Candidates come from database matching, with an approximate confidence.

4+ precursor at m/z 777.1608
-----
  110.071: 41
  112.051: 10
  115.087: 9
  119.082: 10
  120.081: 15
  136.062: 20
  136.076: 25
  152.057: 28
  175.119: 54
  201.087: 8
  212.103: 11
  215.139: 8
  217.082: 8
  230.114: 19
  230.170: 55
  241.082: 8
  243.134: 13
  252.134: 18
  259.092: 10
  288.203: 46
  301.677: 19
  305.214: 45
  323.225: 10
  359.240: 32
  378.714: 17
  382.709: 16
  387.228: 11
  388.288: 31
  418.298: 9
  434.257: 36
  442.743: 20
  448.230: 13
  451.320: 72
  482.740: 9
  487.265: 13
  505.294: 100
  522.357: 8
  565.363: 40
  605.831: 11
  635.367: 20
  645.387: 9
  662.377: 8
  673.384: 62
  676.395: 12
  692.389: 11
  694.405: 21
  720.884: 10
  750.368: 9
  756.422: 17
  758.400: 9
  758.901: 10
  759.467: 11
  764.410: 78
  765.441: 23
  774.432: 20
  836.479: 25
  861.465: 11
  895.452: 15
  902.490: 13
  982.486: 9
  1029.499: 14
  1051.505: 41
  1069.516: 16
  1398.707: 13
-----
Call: (+304.21)-EAPATQASSTTQLTDTQVLAAENK(+304.21), carrying a sodium ion in place of a proton (+21.982 Da) at an undetermined site
Confidence: 40%
Alternatives: other (prob. 60%)
Observed mass: 3104.614 Da
Peaks accounted for:
505.294	b2+
451.320	y1+
673.384	b4+
305.214	tag ion
565.363	y2+
434.257	b1+
836.479	y5+
765.441	y4+
694.405	y3+
774.432	b5+
756.422	b5-H2O+
902.490	b6+
676.395	y3-H2O+
758.901	y11++ isotope
645.387	a4+
758.400	y11++

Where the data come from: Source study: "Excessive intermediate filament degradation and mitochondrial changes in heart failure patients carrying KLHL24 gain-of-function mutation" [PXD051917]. Sample organism: Homo sapiens. Digestion protease: trypsin. Measured on Orbitrap Exploris 480 (HCD).